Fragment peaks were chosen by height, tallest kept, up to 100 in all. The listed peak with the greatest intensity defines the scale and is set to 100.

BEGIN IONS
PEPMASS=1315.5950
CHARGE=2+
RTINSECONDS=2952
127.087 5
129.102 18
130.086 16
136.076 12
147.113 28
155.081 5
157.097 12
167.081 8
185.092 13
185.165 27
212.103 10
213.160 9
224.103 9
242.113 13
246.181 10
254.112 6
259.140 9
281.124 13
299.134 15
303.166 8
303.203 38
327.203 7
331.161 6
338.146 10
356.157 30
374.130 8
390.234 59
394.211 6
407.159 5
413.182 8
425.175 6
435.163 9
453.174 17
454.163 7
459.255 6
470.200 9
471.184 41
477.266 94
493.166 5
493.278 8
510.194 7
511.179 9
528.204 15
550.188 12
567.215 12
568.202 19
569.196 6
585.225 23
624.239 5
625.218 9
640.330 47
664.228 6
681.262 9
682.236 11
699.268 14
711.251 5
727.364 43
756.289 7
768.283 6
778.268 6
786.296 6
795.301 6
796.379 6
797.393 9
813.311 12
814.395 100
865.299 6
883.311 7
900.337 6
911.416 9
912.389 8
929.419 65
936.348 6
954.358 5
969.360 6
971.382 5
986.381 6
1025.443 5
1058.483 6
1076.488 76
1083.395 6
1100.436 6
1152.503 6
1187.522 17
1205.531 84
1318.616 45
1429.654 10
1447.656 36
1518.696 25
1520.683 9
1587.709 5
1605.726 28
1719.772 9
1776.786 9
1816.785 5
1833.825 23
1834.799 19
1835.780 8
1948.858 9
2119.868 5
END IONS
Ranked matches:
* LVGGPSGNDGGNSAEIEFDSSYSSGVK	secure
PTMs: none
Chemical formula: C110H168N30O45
Precursor error: -1.0 ppm
Backbone bonds with an ion: 20 of 26
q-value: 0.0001
Precursor neutral mass: 2629.175 Da
Cleavage: one end was not made by the enzyme
Fragment annotation: y1+ at 147.11; y2+ at 246.18; y3+ at 303.20; y4+ at 390.23; y5+ at 477.27; y6+ at 640.33; y7+ at 727.36; y8+ at 814.40; y9+ at 929.42; y10+ at 1076.49; y11+ at 1205.53; y12+ at 1318.62; y13+ at 1447.66; y14+ at 1518.70; y15+ at 1605.73; y16+ at 1719.77; y17+ at 1776.79; y18+ at 1833.83; y23++ at 1152.50; b2+ at 213.16; b4+ at 327.20; b11+ at 911.42; b19+ at 1816.79; y1-H2O+ at 129.10; y1-NH3+ at 130.09; y5-H2O+ at 459.26; y8-H2O+ at 796.38; y9-NH3+ at 912.39; y10-H2O+ at 1058.48; y11-H2O+ at 1187.52; y13-H2O+ at 1429.65; y15-H2O+ at 1587.71; b6-H2O+ at 493.28; a2+ at 185.17; int. GP-CO at 127.09; int. GP at 155.08; int. VG at 157.10; int. PS-H2O at 167.08; int. PS at 185.09; int. GGP at 212.10; int. GPS-H2O at 224.10; int. GPS at 242.11; int. GGPS at 299.13; int. SSGV at 331.16; int. PSGN at 356.16; int. SGND at 374.13; int. PSGND at 471.18; int. PSGNDG at 528.20; Y immonium at 136.08

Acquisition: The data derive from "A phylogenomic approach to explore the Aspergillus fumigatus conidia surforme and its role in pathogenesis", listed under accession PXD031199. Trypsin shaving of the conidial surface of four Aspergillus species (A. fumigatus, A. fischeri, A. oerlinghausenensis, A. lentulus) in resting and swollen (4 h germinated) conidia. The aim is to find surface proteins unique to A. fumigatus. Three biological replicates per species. Trypsin shaving of 1e9 conidia for 5 min at 37 C, filtered, acidified, dried; nanoLC (C18, 90 min gradient) on Q Exactive HF, Top15 DDA, positive mode. Protease: trypsin. Instrument: Q Exactive HF.